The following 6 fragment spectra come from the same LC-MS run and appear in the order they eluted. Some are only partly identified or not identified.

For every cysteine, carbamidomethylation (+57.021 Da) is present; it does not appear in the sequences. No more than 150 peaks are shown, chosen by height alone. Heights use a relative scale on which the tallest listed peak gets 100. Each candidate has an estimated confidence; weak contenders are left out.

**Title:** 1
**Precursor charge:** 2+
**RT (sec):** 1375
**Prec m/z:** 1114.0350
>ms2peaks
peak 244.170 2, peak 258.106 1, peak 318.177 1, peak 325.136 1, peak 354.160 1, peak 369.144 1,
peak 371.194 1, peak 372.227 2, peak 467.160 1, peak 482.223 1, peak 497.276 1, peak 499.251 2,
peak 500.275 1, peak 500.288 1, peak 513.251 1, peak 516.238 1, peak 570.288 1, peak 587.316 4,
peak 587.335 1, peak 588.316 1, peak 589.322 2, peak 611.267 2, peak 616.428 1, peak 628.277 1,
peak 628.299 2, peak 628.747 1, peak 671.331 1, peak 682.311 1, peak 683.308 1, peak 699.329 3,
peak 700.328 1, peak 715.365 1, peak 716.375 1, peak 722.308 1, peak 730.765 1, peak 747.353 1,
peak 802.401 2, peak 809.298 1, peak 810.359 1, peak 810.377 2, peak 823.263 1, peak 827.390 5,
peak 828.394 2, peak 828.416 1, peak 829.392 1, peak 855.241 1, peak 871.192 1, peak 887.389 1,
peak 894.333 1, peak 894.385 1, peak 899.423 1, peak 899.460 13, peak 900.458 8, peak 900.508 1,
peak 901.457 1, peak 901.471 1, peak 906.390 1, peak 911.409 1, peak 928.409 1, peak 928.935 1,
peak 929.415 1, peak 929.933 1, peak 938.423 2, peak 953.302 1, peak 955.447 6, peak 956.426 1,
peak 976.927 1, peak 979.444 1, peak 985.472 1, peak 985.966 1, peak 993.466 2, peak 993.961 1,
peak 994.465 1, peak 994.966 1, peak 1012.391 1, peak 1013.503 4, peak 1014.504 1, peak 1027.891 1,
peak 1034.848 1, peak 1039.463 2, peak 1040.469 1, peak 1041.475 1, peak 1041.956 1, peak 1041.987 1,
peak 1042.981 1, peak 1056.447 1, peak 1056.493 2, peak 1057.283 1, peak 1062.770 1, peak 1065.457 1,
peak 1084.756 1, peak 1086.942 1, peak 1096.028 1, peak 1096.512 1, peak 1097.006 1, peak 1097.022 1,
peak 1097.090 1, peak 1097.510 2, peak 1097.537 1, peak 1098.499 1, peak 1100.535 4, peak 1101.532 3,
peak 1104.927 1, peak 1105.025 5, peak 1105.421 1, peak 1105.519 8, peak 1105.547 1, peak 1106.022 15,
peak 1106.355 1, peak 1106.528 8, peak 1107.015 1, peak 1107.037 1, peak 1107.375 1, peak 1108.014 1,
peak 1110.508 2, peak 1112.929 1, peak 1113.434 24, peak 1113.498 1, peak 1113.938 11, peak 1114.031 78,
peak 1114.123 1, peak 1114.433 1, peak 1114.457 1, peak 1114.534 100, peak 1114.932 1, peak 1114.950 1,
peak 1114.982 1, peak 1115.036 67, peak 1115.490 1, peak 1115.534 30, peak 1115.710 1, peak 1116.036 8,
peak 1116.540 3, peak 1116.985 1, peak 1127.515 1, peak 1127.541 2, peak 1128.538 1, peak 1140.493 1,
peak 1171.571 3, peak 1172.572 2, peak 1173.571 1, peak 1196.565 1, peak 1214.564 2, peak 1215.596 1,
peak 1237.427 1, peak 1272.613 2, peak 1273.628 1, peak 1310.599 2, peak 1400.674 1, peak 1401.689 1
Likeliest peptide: unassigned

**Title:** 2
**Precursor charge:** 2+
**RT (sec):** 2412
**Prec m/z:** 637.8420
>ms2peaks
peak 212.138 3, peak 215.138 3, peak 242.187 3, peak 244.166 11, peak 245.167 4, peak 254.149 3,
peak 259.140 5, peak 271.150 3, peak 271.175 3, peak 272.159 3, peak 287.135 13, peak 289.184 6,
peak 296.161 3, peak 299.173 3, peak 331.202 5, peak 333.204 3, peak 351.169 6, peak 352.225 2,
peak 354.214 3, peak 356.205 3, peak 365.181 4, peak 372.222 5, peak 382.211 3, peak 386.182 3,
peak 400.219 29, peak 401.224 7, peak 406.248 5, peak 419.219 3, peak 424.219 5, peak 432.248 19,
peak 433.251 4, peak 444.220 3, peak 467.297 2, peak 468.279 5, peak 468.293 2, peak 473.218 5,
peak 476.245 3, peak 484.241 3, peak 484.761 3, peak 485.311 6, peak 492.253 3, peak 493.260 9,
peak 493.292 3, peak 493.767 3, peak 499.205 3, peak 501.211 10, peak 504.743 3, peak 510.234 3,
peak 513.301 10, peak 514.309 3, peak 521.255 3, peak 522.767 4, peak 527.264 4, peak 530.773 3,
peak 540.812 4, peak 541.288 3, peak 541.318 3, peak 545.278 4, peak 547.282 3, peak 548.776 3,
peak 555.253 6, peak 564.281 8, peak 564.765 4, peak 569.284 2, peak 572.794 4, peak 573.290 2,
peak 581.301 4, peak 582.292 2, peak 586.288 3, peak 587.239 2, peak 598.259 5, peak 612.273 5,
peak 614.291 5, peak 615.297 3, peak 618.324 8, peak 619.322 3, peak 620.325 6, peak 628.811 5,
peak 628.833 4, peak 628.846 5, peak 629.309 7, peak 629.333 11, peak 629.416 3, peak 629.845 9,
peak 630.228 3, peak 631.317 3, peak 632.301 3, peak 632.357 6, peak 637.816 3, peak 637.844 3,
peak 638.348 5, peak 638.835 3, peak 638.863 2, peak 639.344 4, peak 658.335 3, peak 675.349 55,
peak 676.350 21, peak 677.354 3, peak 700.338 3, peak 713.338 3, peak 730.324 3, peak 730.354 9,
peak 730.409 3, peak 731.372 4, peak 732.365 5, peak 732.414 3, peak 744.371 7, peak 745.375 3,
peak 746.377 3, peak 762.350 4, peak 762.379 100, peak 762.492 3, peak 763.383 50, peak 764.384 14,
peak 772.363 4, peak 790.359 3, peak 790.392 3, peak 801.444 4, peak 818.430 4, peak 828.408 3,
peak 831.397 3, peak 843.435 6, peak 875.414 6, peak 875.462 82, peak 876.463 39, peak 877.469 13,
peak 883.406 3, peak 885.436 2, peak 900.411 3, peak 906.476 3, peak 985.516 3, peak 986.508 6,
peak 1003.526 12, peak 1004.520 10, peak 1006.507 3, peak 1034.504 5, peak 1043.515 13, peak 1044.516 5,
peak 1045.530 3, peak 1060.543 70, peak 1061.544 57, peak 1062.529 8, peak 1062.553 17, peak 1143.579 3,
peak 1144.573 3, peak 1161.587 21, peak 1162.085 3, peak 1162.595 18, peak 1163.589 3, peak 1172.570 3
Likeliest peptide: LTGQLSGWTAP(ox)K
Certainty: 50%
Close rivals: anything else 50%
Fragment ions:
215.14	b_2
244.17	a_3
245.17	a_3+i
254.15	b_3-H2O
272.16	b_3
287.14	TGQ internal
299.17	GQL internal
331.20	y_3
372.22	a_4
382.21	b_4-H2O
400.22	b_4
401.22	b_4+i
432.25	y_4
433.25	y_4+i
485.31	a_5
493.26	y_9-H2O^2
513.30	b_5
530.77	y_10^2
572.79	y_11-NH3^2
581.30	y_11^2
618.32	y_5
628.83	prec-H2O^2
629.33	prec-NH3^2
637.84	prec^2
638.35	prec^2+i
675.35	y_6
676.35	y_6+i
677.35	y_6+2i
744.37	y_7-H2O
745.38	y_7-H2O+i
746.38	y_7-H2O+2i
762.38	y_7
763.38	y_7+i
764.38	y_7+2i
843.44	b_8
875.46	y_8
876.46	y_8+i
877.47	y_8+2i
985.52	y_9-H2O
986.51	y_9-NH3
1003.53	y_9
1043.52	y_10-NH3
1044.52	y_10-NH3+i
1060.54	y_10
1061.54	y_10+i
1062.55	y_10+2i
1143.58	y_11-H2O
1144.57	y_11-NH3
1161.59	y_11
1162.60	y_11+i
1163.59	y_11+2i

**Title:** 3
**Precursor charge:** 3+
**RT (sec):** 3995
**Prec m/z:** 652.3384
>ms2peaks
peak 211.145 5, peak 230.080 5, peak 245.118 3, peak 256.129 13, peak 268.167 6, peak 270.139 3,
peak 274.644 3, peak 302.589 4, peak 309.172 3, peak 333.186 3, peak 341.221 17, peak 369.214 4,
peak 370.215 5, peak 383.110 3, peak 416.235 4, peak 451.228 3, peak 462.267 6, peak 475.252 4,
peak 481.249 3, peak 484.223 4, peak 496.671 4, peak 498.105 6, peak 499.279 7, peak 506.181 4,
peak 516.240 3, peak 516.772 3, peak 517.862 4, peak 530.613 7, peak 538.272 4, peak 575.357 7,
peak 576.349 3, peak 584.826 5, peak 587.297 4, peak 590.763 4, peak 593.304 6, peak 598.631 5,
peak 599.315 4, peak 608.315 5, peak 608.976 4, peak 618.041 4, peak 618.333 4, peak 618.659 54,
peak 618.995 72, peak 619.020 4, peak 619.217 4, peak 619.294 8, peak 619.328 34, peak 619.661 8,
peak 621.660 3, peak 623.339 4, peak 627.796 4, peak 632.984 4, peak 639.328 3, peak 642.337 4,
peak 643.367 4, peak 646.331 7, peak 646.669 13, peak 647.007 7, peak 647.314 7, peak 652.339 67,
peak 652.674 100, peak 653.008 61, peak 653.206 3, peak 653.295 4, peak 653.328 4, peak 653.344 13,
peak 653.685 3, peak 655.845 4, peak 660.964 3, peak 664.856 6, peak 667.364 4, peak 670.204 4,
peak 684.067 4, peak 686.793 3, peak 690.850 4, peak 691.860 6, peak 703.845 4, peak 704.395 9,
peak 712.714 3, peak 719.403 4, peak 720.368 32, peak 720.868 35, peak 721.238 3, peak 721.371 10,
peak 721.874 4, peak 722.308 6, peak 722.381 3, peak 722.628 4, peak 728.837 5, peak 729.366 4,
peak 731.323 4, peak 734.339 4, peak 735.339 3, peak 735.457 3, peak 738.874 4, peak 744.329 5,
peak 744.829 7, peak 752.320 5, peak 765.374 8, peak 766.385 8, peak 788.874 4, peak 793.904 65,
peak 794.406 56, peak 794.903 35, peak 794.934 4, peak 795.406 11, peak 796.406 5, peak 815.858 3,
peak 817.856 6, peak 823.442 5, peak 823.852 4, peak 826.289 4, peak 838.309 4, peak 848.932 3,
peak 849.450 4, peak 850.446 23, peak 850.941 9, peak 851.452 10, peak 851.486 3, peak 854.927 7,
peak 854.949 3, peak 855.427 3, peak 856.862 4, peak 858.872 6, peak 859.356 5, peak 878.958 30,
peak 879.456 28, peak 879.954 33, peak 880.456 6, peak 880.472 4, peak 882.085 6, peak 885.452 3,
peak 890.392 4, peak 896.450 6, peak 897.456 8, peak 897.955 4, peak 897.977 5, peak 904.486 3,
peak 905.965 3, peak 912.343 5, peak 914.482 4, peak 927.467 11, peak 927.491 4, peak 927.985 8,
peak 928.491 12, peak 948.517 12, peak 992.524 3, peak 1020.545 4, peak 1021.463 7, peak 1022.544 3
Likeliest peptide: TPGIFGFTNVRPSAFTDK
Certainty: 90%
Formula: C90H135N23O26 | Intensity explained: 60%
Fragment ions:
245.12	y_2-NH3
256.13	b_3
268.17	PGI internal
341.22	a_4
369.21	b_4
587.30	b_11-NH3^2
618.33	y_11^2
618.66	y_17^3
619.00	y_17^3+i
619.33	PGIFGF internal
646.33	prec-H2O^3
646.67	prec-NH3^3
647.01	prec-NH3^3+i
652.34	prec^3
652.67	prec^3+i
653.01	prec^3+2i
691.86	y_12^2
720.37	b_7
721.37	b_7+i
765.37	y_7
793.90	y_14^2
794.41	y_14^2+i
794.90	y_14^2+2i
795.41	y_14^2+3i
850.45	y_15^2
850.94	y_15^2+i
878.96	y_16^2
879.46	y_16^2+i
879.95	y_16^2+2i
880.46	y_16^2+3i
896.45	b_17-NH3^2
927.49	y_17^2
927.99	y_17^2+i
928.49	y_17^2+2i
1020.55	y_9

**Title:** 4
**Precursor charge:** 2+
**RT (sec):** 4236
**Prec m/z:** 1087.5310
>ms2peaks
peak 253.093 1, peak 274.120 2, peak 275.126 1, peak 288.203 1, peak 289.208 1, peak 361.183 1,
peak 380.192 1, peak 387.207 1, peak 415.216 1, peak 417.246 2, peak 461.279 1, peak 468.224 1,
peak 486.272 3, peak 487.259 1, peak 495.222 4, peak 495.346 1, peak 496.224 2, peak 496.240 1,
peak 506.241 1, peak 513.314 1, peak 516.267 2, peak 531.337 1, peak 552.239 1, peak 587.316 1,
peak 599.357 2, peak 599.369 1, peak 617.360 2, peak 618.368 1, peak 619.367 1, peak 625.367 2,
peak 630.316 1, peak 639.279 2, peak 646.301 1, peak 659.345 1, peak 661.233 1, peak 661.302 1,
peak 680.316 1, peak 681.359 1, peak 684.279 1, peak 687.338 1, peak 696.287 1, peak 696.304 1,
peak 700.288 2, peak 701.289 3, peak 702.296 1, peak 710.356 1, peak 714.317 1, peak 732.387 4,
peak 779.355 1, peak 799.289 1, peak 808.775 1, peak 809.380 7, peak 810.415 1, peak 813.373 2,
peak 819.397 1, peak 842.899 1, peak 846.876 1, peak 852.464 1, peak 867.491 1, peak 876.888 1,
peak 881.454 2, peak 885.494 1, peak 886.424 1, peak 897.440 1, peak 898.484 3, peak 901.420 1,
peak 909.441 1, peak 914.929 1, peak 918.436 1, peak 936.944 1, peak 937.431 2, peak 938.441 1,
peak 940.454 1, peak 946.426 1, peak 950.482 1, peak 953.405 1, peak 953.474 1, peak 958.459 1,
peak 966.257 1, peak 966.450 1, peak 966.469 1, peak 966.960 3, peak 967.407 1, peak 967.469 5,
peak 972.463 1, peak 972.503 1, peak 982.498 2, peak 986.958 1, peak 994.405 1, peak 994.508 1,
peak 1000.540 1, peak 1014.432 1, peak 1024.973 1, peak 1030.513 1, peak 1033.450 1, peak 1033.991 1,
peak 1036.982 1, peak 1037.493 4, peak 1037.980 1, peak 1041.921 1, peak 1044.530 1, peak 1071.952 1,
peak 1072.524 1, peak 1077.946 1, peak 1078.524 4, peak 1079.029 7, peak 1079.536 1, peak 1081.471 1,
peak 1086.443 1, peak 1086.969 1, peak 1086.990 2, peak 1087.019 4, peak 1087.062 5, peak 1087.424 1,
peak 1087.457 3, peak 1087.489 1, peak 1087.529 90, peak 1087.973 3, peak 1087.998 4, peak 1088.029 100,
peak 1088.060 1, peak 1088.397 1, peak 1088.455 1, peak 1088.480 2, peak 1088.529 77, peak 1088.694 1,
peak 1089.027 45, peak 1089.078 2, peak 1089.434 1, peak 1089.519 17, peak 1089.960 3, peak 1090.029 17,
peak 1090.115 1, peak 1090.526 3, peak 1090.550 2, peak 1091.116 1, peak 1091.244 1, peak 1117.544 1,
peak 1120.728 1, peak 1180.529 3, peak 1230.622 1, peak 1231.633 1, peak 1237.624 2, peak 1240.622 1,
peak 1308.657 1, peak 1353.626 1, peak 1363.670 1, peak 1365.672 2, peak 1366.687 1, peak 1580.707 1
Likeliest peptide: LEHDGSGIGAGWYVDSVE(me)VR(me)
Certainty: 50%
Close rivals: LEHDGSGIGAGWYVD(me)SVEVR(me) 10%; LEHDGSGIGAGWYVD(me)SVE(me)VR 10%; anything else 30%
Fragment ions for the first candidate:
288.20	y_2
380.19	b_3
495.22	b_4
496.22	b_4+i
506.24	GWYV internal
552.24	b_5
599.36	y_5-H2O
617.36	y_5
618.37	y_5+i
639.28	b_6
696.29	b_7
732.39	y_6
779.36	b_15^2
809.38	b_8
909.44	a_10
937.43	b_10
938.44	b_10+i
966.47	y_18^2
994.51	y_8
1078.52	prec-H2O^2
1079.03	prec-NH3^2
1079.54	prec-NH3^2+i
1087.53	prec^2
1088.03	prec^2+i
1180.53	b_12
1237.62	y_10
1308.66	y_11
1365.67	y_12
1366.69	y_12+i

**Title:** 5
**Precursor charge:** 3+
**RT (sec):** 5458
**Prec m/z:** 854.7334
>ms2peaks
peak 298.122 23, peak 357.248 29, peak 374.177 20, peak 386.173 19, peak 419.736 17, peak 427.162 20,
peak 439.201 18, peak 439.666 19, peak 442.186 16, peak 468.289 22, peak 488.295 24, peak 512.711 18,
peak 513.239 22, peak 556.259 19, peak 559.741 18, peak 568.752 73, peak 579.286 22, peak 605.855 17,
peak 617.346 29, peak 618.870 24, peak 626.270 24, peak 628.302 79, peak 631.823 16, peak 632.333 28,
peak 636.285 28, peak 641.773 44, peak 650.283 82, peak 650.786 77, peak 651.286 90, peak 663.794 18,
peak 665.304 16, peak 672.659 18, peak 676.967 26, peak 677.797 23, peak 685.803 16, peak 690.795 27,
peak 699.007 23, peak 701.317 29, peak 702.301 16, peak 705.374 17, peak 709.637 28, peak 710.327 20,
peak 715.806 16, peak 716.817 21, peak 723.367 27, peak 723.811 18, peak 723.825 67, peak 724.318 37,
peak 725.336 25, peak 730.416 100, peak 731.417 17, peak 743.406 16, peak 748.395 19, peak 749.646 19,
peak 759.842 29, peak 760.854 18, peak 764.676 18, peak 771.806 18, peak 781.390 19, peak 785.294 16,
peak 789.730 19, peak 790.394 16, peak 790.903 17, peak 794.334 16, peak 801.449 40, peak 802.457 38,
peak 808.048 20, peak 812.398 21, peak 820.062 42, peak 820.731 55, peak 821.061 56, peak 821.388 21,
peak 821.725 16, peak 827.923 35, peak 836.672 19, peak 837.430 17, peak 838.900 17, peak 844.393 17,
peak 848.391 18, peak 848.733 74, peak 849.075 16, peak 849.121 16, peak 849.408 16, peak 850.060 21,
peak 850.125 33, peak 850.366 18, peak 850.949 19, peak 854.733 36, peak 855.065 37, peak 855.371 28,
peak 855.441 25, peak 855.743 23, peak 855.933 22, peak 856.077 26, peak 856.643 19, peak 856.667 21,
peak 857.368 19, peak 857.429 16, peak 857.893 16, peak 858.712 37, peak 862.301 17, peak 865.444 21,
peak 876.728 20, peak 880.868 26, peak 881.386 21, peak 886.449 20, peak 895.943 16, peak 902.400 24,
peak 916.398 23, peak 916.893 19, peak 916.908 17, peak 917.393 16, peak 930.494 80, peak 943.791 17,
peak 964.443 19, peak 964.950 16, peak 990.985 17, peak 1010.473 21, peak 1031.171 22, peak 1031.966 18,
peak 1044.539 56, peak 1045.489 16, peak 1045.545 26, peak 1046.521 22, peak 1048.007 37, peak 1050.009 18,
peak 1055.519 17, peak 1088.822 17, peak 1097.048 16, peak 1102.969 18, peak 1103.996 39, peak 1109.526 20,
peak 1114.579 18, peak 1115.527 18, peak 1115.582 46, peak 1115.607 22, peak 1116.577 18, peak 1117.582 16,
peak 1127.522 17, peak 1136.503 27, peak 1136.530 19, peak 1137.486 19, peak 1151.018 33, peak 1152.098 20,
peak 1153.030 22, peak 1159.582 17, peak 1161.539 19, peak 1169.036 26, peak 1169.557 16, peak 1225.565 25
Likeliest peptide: LS(fo)QDADHDVQYFANEALEMLPK
Certainty: 25%
Close rivals: (fo)-LSQDADHDVQYFANEALEMLPK 10%; anything else 65%
Fragment ions for the first candidate:
357.25	y_3
374.18	LEM internal
439.20	QYF internal
488.30	y_4
617.35	y_5
631.82	y_11^2
641.77	b_11-H2O^2
715.81	b_12-NH3^2
724.32	b_12^2
730.42	y_6
731.42	y_6+i
759.84	b_13^2
801.45	y_7
802.46	y_7+i
848.73	prec-H2O^3
849.08	prec-H2O^3+i
849.41	prec-H2O^3+2i
854.73	prec^3
855.07	prec^3+i
881.39	b_15^2
930.49	y_8
964.44	b_17-H2O^2
964.95	b_17-H2O^2+i
1010.47	y_17^2
1044.54	y_9
1045.55	y_9+i
1115.58	y_10
1116.58	y_10+i
1117.58	y_10+2i
1137.49	b_10
1151.02	b_20-H2O^2

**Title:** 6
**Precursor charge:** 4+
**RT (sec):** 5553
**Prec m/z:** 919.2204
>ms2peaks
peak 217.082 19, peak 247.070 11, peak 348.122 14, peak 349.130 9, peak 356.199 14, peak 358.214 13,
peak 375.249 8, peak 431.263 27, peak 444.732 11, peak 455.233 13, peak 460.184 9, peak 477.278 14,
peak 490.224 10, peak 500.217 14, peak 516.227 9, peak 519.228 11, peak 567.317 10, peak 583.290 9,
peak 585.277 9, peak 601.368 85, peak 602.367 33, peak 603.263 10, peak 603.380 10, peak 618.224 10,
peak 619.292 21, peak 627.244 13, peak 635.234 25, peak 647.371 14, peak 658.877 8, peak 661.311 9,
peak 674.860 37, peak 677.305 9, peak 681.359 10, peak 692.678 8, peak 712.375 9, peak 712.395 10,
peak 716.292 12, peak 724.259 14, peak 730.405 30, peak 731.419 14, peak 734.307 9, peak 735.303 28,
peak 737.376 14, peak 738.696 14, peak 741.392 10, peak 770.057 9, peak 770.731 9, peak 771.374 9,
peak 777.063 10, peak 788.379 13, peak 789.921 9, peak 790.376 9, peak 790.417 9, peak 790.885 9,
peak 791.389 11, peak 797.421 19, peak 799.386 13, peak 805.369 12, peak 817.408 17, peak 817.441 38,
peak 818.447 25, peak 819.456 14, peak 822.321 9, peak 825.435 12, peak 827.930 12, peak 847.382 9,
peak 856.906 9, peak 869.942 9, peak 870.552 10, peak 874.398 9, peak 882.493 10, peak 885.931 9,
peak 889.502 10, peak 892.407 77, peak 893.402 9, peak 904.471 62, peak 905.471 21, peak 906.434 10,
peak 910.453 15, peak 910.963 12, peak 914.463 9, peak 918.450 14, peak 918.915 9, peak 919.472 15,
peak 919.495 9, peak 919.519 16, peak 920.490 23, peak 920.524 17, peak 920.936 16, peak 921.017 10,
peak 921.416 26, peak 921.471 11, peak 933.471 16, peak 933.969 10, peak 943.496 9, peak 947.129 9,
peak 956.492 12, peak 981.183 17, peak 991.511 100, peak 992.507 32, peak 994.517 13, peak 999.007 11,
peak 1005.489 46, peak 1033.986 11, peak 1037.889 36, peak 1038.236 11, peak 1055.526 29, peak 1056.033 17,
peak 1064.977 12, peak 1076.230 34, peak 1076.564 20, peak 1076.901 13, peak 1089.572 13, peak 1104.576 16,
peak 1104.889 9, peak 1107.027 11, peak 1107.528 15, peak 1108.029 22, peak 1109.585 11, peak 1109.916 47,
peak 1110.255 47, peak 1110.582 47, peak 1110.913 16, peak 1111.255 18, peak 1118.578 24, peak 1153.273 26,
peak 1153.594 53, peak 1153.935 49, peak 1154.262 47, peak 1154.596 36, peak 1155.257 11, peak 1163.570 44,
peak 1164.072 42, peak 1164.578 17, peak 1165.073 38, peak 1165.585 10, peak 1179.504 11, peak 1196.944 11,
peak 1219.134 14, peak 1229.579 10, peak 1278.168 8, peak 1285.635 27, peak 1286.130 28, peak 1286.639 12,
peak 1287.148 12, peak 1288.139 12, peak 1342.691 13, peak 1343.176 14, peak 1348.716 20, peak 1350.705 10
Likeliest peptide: unassigned

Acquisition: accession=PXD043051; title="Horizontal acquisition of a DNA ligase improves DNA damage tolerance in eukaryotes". Source organism: Adineta vaga. Recorded for this sample: material: whole animal soluble protein extract. Digest: trypsin. Measured on timsTOF Pro.